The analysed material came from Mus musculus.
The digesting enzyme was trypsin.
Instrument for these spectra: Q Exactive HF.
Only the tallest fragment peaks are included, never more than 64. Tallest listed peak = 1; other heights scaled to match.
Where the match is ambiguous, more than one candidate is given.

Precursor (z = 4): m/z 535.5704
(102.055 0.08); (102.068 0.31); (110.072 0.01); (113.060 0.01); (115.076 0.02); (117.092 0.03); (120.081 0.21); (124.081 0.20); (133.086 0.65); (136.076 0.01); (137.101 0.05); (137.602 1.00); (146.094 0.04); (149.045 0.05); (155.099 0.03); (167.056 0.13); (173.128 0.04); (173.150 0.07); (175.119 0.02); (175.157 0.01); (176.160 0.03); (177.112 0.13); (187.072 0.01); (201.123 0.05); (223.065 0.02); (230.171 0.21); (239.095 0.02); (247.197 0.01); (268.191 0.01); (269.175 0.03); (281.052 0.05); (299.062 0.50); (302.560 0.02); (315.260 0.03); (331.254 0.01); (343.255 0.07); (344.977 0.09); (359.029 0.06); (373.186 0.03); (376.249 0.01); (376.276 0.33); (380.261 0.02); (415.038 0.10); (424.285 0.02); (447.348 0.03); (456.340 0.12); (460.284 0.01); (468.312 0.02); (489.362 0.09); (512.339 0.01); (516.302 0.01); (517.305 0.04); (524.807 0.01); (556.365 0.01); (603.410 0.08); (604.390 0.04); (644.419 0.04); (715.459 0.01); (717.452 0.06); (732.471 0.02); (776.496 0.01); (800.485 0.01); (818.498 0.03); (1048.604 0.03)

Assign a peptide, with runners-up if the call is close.
(tmt)-LLFNTFTVLAGEDLK(tmt)
Estimated probability: 99%

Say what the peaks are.
ion	m/z
y1	376.28
y2	489.36
y3	604.39
b1	343.26
b2	456.34
b3	603.41
b4	717.45
b5	818.50
b5-18	800.49
b7-18	1048.60
a1	315.26
imm(E)	102.06
imm(F)	120.08
intact tag	230.17

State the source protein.
Titin (Ttn, A2ASS6), residues 23941 to 23955.

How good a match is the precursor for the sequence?
Theoretical m/z 535.5671; mass error +6.2 ppm.

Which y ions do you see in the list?
y1, y2 and y3.